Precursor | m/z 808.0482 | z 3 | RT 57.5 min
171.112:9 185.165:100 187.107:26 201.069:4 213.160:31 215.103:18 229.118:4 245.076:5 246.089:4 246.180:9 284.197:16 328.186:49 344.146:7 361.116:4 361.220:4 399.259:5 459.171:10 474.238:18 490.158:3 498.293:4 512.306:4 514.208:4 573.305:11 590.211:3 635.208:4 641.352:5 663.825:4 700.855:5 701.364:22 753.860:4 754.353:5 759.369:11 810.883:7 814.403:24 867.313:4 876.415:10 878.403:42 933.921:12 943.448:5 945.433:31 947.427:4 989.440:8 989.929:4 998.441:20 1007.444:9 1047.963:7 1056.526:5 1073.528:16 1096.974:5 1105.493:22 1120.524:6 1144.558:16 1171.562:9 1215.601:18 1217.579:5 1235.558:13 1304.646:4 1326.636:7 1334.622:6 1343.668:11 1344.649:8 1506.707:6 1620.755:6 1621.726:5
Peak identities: 246.180 = y2; 474.238 = y3; 573.305 = y4; 759.369 = y6; 945.433 = y8; 1073.528 = y9; 1144.558 = y10; 1215.601 = y11; 1343.668 = y12; 753.860 = y13++; 1620.755 = y14; 810.883 = y14++; 876.415 = y15++; 933.921 = y16++; 998.441 = y17++; 1105.493 = y19++; 213.160 = b2; 328.186 = b3; 1326.636 = y12-NH3; 663.825 = y12-NH3++; 989.440 = y17-H2O++; 989.929 = y17-NH3++; 1096.974 = y19-NH3++; 185.165 = a2; 187.107 = internal VD-CO; 215.103 = internal VD; 229.118 = internal VE; 245.076 = internal ED; 246.089 = internal MN; 344.146 = internal DVE; 361.116 = internal DMN; 459.171 = internal DVED; 490.158 = internal EDMN
Sequence: LVDVEDMNYQAAKGEGEVC[Nethylmaleimide]VK
Certainty: very strong, 99%
Formula: C103H164N26O37S2
Monoisotopic mass: 2421.1192 Da
Intensity explained: 67%
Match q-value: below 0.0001
From protein: Long-chain-fatty-acid--CoA ligase 1 (Acsl1, P18163)
Protein positions: 492-512
Protein's organism: Rattus norvegicus

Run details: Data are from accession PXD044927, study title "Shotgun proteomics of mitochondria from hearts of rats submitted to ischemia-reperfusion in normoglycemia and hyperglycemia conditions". The biological material was derived from Rattus norvegicus. Digested with trypsin. Mass spectrometer used: Q Exactive HF.